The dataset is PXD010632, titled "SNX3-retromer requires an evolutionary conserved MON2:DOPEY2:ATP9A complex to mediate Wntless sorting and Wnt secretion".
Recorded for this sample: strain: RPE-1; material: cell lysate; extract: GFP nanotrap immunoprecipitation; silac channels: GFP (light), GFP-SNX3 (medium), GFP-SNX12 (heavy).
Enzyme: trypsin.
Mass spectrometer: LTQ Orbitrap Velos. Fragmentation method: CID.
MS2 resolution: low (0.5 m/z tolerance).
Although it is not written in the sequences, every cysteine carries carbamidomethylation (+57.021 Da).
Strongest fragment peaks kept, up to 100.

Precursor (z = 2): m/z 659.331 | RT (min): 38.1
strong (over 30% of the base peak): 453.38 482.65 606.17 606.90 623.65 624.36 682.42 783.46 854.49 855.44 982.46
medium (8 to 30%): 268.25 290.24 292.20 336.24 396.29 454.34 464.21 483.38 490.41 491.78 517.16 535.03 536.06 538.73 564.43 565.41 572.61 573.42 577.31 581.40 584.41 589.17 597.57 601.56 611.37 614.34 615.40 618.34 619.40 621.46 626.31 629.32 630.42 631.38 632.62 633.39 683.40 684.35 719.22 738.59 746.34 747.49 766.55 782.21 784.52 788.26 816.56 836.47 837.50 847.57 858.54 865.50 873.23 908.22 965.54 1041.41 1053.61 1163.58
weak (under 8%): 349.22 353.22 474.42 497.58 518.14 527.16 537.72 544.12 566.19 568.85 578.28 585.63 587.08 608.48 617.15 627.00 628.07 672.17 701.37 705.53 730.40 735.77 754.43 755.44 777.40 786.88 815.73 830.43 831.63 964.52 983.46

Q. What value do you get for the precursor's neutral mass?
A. 1316.647 Da, from (m/z − 1.00728) × 2.

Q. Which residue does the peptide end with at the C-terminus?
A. K, that is, lysine.

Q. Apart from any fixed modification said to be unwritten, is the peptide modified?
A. Yes, the peptide carries a heavy SILAC label on K12.

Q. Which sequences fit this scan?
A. DGYQATTQGQLK[+8.0142] - very strong, 99%

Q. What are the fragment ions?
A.
* 268.25 = y2
* 396.29 = y3
* 453.38 = y4
* 581.40 = y5
* 682.42 = y6
* 783.46 = y7
* 854.49 = y8
* 982.46 = y9
* 491.78 = y9^2+
* 336.24 = b3
* 464.21 = b4
* 865.50 = b8
* 1163.58 = b11
* 836.47 = y8-18
* 964.52 = y9-18
* 965.54 = y9-17
* 517.16 = b5-18
* 618.34 = b6-18
* 719.22 = b7-18
* 454.34 = y4 13C
* 683.40 = y6 13C
* 784.52 = y7 13C
* 855.44 = y8 13C
* 983.46 = y9 13C

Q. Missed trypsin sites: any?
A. No missed cleavages.

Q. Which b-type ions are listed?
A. b3, b4, b8 and b11.

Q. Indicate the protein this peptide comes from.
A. Dedicator of cytokinesis protein 1 (DOCK1, Q14185), residues 1262 to 1273.